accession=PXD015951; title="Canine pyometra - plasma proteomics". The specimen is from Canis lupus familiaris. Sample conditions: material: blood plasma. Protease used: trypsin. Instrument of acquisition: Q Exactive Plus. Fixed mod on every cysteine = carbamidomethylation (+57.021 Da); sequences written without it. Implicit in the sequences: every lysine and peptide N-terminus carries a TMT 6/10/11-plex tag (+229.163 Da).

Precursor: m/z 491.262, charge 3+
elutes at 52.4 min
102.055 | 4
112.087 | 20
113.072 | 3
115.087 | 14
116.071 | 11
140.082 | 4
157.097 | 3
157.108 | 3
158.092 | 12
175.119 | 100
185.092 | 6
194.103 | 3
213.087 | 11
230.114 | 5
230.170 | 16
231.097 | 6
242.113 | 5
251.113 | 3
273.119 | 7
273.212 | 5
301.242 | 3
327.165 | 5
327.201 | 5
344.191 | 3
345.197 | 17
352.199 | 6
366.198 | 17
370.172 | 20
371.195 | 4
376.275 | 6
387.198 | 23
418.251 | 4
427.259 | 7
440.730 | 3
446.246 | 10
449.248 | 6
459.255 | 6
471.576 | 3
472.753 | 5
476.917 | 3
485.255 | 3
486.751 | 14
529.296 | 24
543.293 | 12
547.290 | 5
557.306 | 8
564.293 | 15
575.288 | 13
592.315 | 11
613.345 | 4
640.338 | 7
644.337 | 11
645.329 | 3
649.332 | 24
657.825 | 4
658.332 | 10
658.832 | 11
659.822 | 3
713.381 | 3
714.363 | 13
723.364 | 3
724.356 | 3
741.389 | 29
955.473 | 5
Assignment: DTERPSGIPDR
Estimated confidence: high
Modified residues: only the fixed ones | Molecular formula: C58[13C]4H103N18[15N]O22 | Calculated mass: 1470.7630 Da | Order taken from the database: P9-D10
Fragment assignments: immonium E (102.06), immonium R-NH3 (112.09), internal PS-CO (157.10), y1-H2O (157.11), y1-NH3 (158.09), y1 (175.12), internal PS (185.09), y3 2+ (194.10), internal PD (213.09), whole tag (230.17), internal TE (231.10), internal PSG (242.11), y2-NH3 (273.12), b1 (345.20), b4 2+ (366.20), y3-NH3 (370.17), y7 2+ (371.20), y3 (387.20), a2 (418.25), y8-NH3 2+ (440.73), b2 (446.25), y8 2+ (449.25), p-H2O 3+ (485.26), b7 2+ (486.75), b8 2+ (543.29), a3 (547.29), y5 (557.31), y10 2+ (564.29), b3 (575.29), y6 (644.34), b10 2+ (649.33), b4-H2O (713.38), b4-NH3 (714.36), y7-NH3 (724.36), y7 (741.39), b7-NH3 (955.47)